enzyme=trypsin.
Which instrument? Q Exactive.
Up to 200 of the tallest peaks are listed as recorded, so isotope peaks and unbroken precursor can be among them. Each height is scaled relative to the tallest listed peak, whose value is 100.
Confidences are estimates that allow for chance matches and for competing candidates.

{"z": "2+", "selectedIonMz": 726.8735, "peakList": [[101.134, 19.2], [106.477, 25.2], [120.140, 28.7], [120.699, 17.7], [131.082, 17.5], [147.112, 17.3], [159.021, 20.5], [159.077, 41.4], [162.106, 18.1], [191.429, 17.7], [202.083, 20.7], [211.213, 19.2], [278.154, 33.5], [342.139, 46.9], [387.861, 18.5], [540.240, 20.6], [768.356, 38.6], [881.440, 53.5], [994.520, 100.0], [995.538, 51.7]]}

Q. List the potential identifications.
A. TGSNVLIIDDFMK, probability 0.99

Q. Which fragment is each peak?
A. [(131.082, "a2+"), (147.112, "y1+"), (159.077, "b2+"), (202.083, "SN internal"), (278.154, "y2+"), (342.139, "b4-H2O+"), (540.240, "y4+"), (768.356, "y6+"), (881.440, "y7+"), (994.520, "y8+")]